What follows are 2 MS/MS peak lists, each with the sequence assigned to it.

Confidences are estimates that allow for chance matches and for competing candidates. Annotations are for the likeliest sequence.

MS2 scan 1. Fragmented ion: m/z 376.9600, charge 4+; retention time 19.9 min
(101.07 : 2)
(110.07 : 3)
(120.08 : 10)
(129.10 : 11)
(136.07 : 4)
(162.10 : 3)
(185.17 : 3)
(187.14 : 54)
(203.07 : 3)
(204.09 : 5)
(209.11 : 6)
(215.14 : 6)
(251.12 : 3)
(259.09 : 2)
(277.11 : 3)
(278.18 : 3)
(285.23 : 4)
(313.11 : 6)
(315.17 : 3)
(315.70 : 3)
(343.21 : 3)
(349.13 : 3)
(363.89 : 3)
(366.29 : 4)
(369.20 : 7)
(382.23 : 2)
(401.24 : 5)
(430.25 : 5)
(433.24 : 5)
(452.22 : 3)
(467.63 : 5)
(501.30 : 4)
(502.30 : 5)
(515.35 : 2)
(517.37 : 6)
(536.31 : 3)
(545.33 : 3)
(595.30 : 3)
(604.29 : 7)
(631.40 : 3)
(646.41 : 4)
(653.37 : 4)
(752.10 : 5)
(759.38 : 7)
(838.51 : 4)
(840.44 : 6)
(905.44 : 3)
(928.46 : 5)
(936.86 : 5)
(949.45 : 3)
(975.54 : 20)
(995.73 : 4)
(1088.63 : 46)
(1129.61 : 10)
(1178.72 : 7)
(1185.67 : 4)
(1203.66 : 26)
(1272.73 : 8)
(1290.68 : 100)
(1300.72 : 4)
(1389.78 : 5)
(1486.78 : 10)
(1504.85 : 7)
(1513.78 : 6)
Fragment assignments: 502.30 (y4); 315.70 (y5(2+)); 838.51 (y7); 975.54 (y8); 1088.63 (y9); 1203.66 (y10); 1290.68 (y11); 215.14 (b2); 1272.73 (b11); 536.31 (y9-17(2+)); 1185.67 (y10-18); 187.14 (a2); 203.07 (internal-SD); 110.07 (imm H)
Best candidate: TLSDLHAHKLRVD - almost certain
Precursor error: -3.2 ppm
Neutral mass: 1503.811 Da

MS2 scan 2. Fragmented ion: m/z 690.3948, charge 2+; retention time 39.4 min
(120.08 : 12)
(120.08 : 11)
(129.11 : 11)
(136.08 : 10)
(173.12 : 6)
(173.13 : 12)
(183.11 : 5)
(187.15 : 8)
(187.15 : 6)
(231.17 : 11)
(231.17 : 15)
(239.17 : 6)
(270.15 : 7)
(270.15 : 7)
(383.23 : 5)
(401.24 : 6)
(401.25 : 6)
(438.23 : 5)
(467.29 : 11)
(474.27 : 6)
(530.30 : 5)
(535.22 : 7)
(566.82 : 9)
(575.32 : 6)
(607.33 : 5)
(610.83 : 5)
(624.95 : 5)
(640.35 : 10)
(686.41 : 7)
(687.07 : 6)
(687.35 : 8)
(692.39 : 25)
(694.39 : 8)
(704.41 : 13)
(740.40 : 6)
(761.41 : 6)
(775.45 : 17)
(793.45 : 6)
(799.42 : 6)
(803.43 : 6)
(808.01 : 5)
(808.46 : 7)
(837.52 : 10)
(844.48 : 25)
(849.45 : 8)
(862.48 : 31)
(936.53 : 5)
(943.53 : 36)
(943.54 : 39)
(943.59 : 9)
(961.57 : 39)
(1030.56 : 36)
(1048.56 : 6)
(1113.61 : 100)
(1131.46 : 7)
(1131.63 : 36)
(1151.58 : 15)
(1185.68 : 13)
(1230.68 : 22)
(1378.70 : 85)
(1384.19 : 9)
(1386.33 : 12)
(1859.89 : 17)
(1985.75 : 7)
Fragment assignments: 231.17 (y2); 936.53 (y9); 704.41 (b6); 775.45 (b7); 862.48 (b8); 961.57 (b9); 1048.56 (b10); 575.32 (b11(2+)); 401.24 (y4-18); 183.11 (b2-18); 686.41 (b6-18); 844.48 (b8-18); 943.53 (b9-18); 1030.56 (b10-18); 1131.63 (b11-18); 566.82 (b11-17(2+)); 1230.68 (b12-18); 173.13 (a2); 120.08 (imm F)
Best candidate: SLDKFLASVSTVL - almost certain
Precursor error: +3.1 ppm
Neutral mass: 1378.775 Da

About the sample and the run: Sample origin: Ictidomys tridecemlineatus. Data were acquired on peptides that had not been treated with a protease. The instrument used was Xevo G2-S QTof.